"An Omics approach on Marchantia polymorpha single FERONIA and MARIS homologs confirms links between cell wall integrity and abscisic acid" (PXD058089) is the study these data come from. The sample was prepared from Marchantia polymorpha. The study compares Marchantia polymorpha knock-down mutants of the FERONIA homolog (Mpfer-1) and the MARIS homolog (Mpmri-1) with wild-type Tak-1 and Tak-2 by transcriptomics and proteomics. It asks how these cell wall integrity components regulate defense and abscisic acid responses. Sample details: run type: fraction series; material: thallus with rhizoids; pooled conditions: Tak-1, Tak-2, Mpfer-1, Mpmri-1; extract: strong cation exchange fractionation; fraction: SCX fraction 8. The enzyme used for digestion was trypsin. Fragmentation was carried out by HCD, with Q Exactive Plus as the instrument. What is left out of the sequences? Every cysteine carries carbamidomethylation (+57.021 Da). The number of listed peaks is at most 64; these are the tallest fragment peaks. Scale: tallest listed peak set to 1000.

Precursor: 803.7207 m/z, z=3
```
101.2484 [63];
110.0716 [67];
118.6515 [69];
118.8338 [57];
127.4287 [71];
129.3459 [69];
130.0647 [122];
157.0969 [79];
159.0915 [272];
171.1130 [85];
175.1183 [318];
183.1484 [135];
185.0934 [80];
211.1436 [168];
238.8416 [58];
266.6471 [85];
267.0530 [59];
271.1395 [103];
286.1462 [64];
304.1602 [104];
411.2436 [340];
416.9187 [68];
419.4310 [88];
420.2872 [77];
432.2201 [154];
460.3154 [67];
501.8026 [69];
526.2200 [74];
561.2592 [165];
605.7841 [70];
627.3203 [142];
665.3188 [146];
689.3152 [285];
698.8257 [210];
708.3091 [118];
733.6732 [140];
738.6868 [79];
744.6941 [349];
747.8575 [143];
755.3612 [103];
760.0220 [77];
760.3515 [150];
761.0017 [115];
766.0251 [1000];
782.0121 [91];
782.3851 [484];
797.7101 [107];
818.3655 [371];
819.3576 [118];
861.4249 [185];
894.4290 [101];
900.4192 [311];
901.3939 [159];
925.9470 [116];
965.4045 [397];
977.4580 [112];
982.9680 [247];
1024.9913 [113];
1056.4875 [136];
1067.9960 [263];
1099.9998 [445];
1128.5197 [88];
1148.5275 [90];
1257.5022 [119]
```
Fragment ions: 110.0716 -> immonium H, 175.1183 -> y_1, 183.1484 -> a_2, 211.1436 -> b_2, 411.2436 -> y_3, 627.3203 -> y_5, 698.8257 -> b_13^2+, 733.6732 -> y_20^3+, 747.8575 -> y_14^2+, 755.3612 -> b_14^2+, 766.0251 -> y_21^3+, 782.3851 -> precursor-CH4SO^3+, 797.7101 -> precursor-H2O^3+, 861.4249 -> y_16^2+, 900.4192 -> y_8, 925.9470 -> y_17^2+, 982.9680 -> y_18^2+, 1056.4875 -> y_19^2+, 1067.9960 -> y_20-CH4SO^2+, 1099.9998 -> y_20^2+, 1128.5197 -> y_10, 1148.5275 -> y_21^2+
Putative IDs:
#1 LPSM[+15.9949]NEARPPTADLGTDTDHVR (99%)
Modifications: oxidation on M4 | Molecular formula: C99H161N31O37S | Theoretical neutral mass: 2408.1390 Da | Precursor mass error: +0.5 ppm | Matched intensity: 50% | Backbone bonds with an ion: 13 of 21 | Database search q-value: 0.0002 | From protein: AB hydrolase-1 domain-containing protein (Mp_3g14960, A0AAF6B0X9) | Location: 40-61 | Observed mass: 2408.140 Da | Order not fixed by the main ion series: A7-R8, P9-A12, G15-D17, T18-D19, H20-V21
Probable second peptide in the scan: IGEVHEGTATM[+15.9949]DWM[+15.9949]EQEQER/3 at m/z 803.34, with 171.1130 -> b_2, 304.1602 -> y_2, 432.2201 -> y_3, 561.2592 -> y_4, 665.3188 -> b_6, 689.3152 -> y_5, 894.4290 -> b_9